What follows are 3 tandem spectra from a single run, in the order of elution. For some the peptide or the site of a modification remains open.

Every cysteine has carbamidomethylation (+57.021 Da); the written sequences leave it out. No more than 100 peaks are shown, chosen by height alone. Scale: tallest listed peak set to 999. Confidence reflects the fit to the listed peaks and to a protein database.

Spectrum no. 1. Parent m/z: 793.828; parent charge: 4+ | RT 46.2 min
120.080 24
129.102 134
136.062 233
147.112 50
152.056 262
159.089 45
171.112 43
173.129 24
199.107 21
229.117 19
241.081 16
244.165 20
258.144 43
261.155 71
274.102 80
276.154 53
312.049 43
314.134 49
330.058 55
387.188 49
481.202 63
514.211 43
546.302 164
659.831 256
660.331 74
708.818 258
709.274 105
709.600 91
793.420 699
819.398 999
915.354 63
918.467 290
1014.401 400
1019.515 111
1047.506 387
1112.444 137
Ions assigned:
120.080: Imm-F
129.102: y1-H2O
147.112: y1
159.089: Imm-W
171.112: internal PT-CO
199.107: internal PT
229.117: internal VE
258.144: y2-H2O
274.102: internal TGD
276.154: y2
314.134: internal PTD
387.188: y3-H2O
514.211: internal PTDAE
546.302: b4
819.398: b7
915.354: y15-H3PO4(2+)
918.467: b8
1014.401: y17-H3PO4(2+)
1019.515: a9
1047.506: b9
1112.444: y9-H3PO4
Interpretation: REFITGDVEPTDAESEWHS(+79.97)ENEEEEK, 75% / REFITGDVEPTDAES(+79.97)EWHSENEEEEK, 10%
Positional isomers that this scan does not fully resolve.

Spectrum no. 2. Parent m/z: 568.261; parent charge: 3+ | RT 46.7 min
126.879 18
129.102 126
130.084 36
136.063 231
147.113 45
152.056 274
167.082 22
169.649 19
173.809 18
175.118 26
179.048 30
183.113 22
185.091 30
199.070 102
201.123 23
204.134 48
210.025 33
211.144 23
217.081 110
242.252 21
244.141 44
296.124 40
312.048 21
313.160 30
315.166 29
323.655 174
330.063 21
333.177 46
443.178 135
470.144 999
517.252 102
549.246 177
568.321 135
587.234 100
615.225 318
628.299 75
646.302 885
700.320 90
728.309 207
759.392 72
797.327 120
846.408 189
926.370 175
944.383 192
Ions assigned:
129.102: y1-H2O
130.084: y1-NH3
147.113: y1
167.082: internal PS-H2O
183.113: internal IS-H2O
185.091: internal PS
199.070: internal SE-H2O
201.123: internal IS
204.134: y2
211.144: internal LP
217.081: internal SE
244.141: b2
313.160: b3-H3PO4
315.166: y3-H2O
323.655: y6(2+)
333.177: y3
443.178: internal PSEE
517.252: b5-H3PO4
549.246: y5
587.234: a5
615.225: b5
628.299: y6-H2O
646.302: y6
700.320: a6
728.309: b6
759.392: y7
797.327: b7-H2O
846.408: b8-H3PO4
926.370: b8-H2O
944.383: b8
Interpretation: RSS(+79.97)GFISELPSEEGK, 90% / RS(+79.97)SGFISELPSEEGK, 10%
Positional isomers that this scan does not fully resolve.
Intensity explained: 67%

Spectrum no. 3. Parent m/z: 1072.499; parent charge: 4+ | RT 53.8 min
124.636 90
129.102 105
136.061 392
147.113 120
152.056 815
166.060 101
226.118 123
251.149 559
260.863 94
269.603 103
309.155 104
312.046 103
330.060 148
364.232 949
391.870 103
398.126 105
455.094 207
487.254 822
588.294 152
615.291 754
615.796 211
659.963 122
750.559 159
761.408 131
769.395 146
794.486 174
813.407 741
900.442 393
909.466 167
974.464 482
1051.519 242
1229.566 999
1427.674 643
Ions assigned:
129.102: y1-H2O
147.113: y1
226.118: internal QP
251.149: b2
364.232: b3
487.254: y4
588.294: y5
615.291: y11(2+)
615.796: y11(2+) 13C
813.407: y7
900.442: y8
1051.519: b20-H2O(2+)
1229.566: y11
1427.674: y13
Interpretation: IHLLPDLLQQSHSSSTSSTSSS(+79.97)PSSSQPTPTMSPQTPQDK, 5% / IHLLPDLLQQSHSSS(+79.97)TSSTSSSPSSSQPTPTMSPQTPQDK, 5% / IHLLPDLLQQSHSSSTS(+79.97)STSSSPSSSQPTPTMSPQTPQDK, 5% / IHLLPDLLQQSHSSSTSS(+79.97)TSSSPSSSQPTPTMSPQTPQDK, 5% / other, 80%
Positional isomers that this scan does not fully resolve.

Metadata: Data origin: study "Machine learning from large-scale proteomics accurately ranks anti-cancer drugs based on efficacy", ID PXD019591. The specimen is from Homo sapiens. Recorded for this sample: material: cancer cell line. Digested with trypsin. Mass spectrometer: Q Exactive Plus.